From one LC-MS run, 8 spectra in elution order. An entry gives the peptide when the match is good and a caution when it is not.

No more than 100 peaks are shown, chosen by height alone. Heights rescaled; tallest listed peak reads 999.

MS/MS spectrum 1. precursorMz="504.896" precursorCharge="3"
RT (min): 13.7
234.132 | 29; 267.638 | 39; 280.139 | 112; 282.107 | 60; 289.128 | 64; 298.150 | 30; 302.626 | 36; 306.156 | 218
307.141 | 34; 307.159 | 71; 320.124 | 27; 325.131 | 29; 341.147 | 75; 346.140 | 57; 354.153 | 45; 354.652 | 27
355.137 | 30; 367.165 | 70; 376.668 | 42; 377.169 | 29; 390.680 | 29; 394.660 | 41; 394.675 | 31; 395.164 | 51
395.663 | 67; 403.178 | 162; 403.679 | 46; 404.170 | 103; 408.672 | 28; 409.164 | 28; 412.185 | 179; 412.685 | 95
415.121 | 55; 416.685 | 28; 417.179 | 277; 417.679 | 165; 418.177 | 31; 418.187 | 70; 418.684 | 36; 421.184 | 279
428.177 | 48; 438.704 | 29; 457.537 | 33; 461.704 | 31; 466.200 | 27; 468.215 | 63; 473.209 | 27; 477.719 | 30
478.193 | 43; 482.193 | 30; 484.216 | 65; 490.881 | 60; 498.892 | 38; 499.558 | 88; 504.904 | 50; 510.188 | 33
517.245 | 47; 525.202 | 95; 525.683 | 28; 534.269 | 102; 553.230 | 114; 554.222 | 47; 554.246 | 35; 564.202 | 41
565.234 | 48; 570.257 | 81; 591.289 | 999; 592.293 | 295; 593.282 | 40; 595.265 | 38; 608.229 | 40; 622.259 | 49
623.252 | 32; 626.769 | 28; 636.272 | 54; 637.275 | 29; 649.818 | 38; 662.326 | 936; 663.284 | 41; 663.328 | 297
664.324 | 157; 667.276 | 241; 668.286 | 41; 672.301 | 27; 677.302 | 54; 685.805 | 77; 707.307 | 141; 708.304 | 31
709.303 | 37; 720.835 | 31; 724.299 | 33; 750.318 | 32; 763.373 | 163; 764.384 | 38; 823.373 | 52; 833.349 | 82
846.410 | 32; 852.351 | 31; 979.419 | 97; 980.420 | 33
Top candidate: AAHSEGNT[Dehydrated]TAGLDMR [90%]
Peak assignments:
267.638 y4 2+
280.139 b3
289.128 y2-NH3
306.156 y2
307.159 y2 M+1
403.178 y3-H2O
417.179 b9-H2O 2+
417.679 b9-H2O 2+ M+1
418.177 b9-H2O 2+ M+2
421.184 y3
457.537 y13 3+
461.704 b10 2+
498.892 p-H2O 3+
517.245 y4-NH3
534.269 y4
553.230 b6
591.289 y5
592.293 y5 M+1
595.265 b13-H2O 2+
662.326 y6
663.328 y6 M+1
667.276 b7
685.805 y13 2+
750.318 b8
763.373 y7
833.349 b9-H2O
846.410 y8
979.419 b11
980.420 b11 M+1

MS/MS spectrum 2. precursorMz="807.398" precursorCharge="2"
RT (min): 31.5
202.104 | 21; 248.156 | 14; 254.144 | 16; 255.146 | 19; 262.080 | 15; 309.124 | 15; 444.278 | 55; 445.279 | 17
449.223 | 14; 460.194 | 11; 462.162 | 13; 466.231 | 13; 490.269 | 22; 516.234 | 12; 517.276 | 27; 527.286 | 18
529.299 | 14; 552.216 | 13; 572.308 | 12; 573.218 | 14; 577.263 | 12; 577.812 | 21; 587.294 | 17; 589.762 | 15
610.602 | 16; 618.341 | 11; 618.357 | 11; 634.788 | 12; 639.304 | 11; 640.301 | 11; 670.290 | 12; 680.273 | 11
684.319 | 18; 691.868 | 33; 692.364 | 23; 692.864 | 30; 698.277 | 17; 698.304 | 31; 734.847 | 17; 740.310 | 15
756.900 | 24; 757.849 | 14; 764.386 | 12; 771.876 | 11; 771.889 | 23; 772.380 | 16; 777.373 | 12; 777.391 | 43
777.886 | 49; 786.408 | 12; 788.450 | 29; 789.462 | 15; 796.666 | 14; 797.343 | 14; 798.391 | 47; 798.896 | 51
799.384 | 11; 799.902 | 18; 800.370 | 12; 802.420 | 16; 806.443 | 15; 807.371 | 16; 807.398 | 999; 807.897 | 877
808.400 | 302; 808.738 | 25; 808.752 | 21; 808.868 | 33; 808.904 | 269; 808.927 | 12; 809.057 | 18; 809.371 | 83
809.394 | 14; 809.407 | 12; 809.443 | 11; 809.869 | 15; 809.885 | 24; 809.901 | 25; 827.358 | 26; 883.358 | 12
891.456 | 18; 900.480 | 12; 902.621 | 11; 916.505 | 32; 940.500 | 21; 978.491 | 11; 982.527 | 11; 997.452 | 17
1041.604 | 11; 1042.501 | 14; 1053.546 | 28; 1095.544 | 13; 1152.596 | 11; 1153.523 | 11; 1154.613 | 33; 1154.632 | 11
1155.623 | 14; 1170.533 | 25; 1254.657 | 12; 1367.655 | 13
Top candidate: AC[Carbamidomethyl]EVTHQGLSSPVTK [99%]
Peak assignments:
248.156 y2
444.278 y4
445.279 y4 M+1
460.194 b4
527.286 y10 2+
577.812 y11 2+
618.341 y6
680.273 b6-H2O
691.868 y13 2+
692.364 y13 2+ M+1
692.864 y13 2+ M+2
698.304 b6
771.889 y14 2+
788.450 y8
798.391 p-H2O 2+
798.896 p-NH3 2+
807.398 p 2+
807.897 p 2+ M+1
808.400 p 2+ M+2
883.358 b8
916.505 y9
1053.546 y10
1154.613 y11
1155.623 y11 M+1
1170.533 b11

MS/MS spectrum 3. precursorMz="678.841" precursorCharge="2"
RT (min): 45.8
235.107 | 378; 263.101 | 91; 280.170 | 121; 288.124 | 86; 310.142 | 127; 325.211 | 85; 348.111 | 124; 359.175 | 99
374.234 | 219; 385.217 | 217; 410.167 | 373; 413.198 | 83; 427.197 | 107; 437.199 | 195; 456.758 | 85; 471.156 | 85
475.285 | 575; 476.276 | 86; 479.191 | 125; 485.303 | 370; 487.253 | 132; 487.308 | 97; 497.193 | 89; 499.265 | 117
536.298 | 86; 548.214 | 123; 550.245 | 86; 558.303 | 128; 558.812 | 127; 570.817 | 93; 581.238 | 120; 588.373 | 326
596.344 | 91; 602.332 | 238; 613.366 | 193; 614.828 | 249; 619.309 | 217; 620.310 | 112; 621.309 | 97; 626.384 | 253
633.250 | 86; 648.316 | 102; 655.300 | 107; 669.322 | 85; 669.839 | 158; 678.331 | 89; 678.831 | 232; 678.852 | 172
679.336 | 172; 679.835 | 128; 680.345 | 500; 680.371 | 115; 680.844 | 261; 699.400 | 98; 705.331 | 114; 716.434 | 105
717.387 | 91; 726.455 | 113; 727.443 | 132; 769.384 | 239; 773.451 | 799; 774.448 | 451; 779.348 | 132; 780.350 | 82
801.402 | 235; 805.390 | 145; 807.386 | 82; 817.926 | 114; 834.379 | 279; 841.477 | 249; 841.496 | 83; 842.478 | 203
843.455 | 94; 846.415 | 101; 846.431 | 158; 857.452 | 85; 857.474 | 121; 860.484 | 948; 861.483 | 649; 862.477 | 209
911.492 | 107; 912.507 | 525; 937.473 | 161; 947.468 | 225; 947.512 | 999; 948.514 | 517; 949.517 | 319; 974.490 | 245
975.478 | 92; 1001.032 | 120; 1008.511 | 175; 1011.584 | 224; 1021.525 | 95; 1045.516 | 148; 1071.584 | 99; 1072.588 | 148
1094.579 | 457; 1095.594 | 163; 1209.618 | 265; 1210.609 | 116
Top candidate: FDFSSGQITQVK [99%]
Peak assignments:
235.107 a2
263.101 b2
374.234 y3
410.167 b3
475.285 y4
479.191 b4-H2O
497.193 b4
588.373 y5
669.839 p-H2O 2+
699.400 y6-NH3
716.434 y6
773.451 y7
774.448 y7 M+1
843.455 y8-NH3
860.484 y8
861.483 y8 M+1
947.512 y9
948.514 y9 M+1
949.517 y9 M+2
1094.579 y10
1209.618 y11

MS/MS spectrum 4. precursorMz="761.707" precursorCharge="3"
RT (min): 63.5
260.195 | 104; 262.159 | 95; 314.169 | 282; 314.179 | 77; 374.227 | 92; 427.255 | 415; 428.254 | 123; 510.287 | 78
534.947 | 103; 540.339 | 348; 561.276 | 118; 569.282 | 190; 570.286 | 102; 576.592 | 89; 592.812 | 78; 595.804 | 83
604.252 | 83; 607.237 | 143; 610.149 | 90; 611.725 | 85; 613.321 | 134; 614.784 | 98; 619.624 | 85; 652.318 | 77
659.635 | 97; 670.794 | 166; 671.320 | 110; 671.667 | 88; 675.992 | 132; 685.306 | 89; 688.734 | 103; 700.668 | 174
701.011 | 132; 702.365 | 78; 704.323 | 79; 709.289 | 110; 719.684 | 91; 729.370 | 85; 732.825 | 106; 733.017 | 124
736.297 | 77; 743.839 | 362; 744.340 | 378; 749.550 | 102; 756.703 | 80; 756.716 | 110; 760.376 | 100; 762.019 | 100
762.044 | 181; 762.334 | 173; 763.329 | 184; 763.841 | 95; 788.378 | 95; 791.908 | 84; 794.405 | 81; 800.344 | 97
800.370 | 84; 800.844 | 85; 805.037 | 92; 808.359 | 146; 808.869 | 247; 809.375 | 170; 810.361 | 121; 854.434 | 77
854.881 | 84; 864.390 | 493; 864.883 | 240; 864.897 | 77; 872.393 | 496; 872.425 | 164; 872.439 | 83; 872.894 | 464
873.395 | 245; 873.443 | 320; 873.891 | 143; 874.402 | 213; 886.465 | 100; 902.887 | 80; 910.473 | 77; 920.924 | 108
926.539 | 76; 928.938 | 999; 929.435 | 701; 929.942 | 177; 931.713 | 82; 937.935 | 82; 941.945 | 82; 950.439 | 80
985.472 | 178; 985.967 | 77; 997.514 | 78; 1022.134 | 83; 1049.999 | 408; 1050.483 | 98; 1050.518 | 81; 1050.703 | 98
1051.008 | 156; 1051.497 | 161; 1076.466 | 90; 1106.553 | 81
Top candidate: AIELLQEFSDQHPEN[Deamidated]AAEIK [90%]
Peak assignments:
260.195 y2
314.169 b3
427.255 b4
428.254 b4 M+1
540.339 b5
569.282 y10 2+
743.839 y13 2+
744.340 y13 2+ M+1
808.359 y14 2+
854.434 y8-H2O
872.393 y15 2+
872.439 y8
872.894 y15 2+ M+1
873.395 y15 2+ M+2
873.891 y15 2+ M+3
928.938 y16 2+
929.435 y16 2+ M+1
929.942 y16 2+ M+2
985.472 y17 2+
985.967 y17 2+ M+1
1049.999 y18 2+
1106.553 y19 2+

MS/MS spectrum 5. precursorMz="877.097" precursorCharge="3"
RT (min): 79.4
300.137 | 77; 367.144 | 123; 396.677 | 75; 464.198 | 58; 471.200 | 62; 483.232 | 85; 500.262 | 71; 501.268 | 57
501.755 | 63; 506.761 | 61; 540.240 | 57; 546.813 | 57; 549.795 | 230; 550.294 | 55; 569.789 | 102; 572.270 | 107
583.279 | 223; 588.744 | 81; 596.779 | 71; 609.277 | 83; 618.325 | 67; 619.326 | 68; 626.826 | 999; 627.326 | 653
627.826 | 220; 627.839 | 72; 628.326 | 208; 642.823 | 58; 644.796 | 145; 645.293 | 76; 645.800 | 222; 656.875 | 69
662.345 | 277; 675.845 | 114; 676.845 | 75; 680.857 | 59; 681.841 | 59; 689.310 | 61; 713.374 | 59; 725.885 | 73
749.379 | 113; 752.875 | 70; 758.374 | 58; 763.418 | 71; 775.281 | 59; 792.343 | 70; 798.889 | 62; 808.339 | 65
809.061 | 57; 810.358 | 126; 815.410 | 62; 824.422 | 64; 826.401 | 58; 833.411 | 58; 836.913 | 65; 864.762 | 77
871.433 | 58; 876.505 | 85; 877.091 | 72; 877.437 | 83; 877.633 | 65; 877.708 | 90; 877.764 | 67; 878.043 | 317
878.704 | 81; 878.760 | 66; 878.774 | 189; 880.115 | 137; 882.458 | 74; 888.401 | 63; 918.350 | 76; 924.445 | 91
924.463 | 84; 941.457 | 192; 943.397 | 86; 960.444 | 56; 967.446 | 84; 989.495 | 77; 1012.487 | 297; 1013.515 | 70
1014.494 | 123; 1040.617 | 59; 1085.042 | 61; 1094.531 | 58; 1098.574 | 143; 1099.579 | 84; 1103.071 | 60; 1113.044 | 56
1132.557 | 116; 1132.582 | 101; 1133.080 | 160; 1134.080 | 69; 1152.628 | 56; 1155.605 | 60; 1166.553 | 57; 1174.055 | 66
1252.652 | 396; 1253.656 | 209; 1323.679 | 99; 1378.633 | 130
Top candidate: AYMPPTSEAASSLAPGPPPFGLEWR [90%]
Peak assignments:
549.795 y9 2+
550.294 y9 2+ M+1
569.789 y10-NH3 2+
583.279 int(PPTSEA)
618.325 y11-NH3 2+
626.826 y11 2+
627.326 y11 2+ M+1
627.826 y11 2+ M+2
628.326 y11 2+ M+3
662.345 y12 2+
871.433 p-NH3 3+
1098.574 y9
1099.579 y9 M+1
1132.582 y22 2+
1133.080 y22 2+ M+1
1155.605 y10
1252.652 y11
1253.656 y11 M+1
1323.679 y12

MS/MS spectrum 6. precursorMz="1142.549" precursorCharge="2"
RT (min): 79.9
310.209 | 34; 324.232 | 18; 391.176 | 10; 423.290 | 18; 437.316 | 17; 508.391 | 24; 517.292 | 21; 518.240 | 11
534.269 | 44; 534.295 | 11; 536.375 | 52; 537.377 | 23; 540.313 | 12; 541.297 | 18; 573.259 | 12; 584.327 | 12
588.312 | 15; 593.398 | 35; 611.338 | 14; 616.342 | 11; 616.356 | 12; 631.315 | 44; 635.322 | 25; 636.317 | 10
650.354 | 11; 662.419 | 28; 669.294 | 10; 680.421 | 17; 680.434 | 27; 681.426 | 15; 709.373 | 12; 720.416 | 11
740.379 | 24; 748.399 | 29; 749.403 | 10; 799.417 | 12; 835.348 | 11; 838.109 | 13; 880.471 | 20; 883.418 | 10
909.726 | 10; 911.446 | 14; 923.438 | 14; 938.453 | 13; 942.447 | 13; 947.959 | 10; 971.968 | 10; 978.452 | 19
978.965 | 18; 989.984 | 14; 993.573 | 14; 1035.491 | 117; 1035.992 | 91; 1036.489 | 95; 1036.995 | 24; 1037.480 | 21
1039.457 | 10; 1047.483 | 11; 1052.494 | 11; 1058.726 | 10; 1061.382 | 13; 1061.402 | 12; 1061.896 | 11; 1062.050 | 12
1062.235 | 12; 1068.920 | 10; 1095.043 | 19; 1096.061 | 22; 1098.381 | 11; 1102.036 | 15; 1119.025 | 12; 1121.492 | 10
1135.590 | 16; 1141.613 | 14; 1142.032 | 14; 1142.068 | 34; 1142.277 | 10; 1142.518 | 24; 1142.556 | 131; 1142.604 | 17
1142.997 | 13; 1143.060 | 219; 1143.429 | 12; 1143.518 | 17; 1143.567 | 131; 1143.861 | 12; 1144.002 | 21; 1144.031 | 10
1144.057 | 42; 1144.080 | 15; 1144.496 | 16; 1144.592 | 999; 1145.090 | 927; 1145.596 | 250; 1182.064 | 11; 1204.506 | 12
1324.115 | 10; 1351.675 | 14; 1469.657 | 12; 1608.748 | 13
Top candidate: TLPEVAEC[Carbamidomethyl]FDEITYVELQK [90%]
Peak assignments:
517.292 y4
540.313 b5
611.338 b6
616.356 y5
740.379 b7
880.471 y7
978.452 y16-NH3 2+
993.573 y8
1035.491 y17 2+
1035.992 y17 2+ M+1
1036.489 y17 2+ M+2
1036.995 y17 2+ M+3
1047.483 b9
1142.556 p 2+
1143.060 p 2+ M+1
1143.567 p 2+ M+2

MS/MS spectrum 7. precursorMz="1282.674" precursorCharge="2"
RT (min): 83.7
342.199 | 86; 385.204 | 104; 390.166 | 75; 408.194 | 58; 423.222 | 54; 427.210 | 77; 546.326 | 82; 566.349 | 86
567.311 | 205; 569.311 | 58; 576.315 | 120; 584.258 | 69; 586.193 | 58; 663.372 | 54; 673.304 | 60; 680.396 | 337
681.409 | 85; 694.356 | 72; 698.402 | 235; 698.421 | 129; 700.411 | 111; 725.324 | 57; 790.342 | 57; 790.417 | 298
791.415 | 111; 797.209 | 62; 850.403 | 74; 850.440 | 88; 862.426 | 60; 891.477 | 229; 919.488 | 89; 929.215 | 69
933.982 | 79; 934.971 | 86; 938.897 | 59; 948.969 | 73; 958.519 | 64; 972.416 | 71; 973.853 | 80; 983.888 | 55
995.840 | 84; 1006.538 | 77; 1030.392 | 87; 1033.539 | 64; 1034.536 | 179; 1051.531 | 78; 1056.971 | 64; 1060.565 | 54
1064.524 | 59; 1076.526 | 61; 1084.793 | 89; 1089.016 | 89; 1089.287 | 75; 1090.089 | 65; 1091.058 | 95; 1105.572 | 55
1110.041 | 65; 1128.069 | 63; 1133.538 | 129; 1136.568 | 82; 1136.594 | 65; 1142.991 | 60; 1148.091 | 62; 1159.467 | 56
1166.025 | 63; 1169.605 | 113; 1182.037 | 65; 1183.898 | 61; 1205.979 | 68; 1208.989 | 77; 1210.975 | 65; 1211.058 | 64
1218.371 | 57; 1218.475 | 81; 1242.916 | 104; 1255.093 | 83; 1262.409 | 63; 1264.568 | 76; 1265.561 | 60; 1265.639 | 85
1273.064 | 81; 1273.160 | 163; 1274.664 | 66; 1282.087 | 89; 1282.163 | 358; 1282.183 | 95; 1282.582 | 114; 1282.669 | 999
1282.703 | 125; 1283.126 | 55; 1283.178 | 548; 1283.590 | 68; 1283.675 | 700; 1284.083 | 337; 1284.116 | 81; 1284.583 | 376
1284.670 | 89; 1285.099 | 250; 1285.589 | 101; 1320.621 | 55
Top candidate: DIGVISLPYTSN[Deamidated]GLQITPFGQSVR via the M+1 peak [50%]; alternatively DIGVISLPYTSNGLQITPFGQSVR via the M+2 peak [10%]; alternatively something unlisted [40%]
Peak assignments under the best match:
385.204 b4
567.311 b6-H2O
680.396 b7-H2O
698.402 b7
790.417 y7
791.415 y7 M+1
891.477 y8
958.519 b9
1033.539 y19 2+
1090.089 y20 2+
1273.160 p-H2O 2+
1282.183 p 2+

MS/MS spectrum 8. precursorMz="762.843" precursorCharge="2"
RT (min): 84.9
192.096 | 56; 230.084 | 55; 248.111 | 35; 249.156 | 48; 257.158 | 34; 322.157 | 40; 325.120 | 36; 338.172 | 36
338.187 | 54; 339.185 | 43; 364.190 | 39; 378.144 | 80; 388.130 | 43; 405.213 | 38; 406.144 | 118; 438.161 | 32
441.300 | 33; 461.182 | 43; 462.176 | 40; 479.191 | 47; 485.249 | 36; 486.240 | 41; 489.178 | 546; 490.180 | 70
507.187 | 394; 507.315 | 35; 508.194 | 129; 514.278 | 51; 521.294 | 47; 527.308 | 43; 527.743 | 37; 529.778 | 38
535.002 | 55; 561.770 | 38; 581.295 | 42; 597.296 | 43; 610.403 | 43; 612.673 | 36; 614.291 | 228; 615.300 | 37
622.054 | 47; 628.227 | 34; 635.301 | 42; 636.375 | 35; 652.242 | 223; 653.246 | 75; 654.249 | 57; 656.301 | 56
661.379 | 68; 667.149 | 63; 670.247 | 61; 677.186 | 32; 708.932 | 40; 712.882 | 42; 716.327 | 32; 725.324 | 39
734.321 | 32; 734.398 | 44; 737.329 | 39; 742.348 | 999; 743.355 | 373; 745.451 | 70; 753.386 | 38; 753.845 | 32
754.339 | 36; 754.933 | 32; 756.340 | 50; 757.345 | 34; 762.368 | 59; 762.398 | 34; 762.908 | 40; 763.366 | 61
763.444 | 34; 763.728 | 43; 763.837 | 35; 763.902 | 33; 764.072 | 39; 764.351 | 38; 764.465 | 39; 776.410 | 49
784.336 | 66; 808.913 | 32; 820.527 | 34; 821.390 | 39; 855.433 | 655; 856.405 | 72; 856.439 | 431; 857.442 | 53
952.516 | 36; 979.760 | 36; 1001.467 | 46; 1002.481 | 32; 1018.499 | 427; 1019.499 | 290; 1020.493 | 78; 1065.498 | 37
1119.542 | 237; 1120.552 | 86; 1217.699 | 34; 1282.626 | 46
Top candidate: C[Pyro-carbamidomethyl]VYTYIQEFYR [75%]; alternatively something unlisted [25%]
Peak assignments:
338.187 y2
378.144 a3
388.130 b3-H2O
405.213 int(YIQ)
406.144 b3
479.191 a4
485.249 y3
489.178 b4-H2O
490.180 b4-H2O M+1
507.187 b4
508.194 b4 M+1
614.291 y4
615.300 y4 M+1
652.242 b5-H2O
653.246 b5-H2O M+1
654.249 b5-H2O M+2
670.247 b5
725.324 y5-NH3
742.348 y5
743.355 y5 M+1
753.845 p-H2O 2+
754.339 p-NH3 2+
855.433 y6
856.439 y6 M+1
857.442 y6 M+2
1001.467 y7-NH3
1018.499 y7
1019.499 y7 M+1
1020.493 y7 M+2
1119.542 y8
1120.552 y8 M+1
1282.626 y9

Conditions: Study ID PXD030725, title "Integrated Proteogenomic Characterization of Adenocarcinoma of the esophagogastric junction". Organism of origin: Homo sapiens. Experimental condition: material: esophagogastric junction tissue. The peptides result from digestion with trypsin. MS used: autoflex.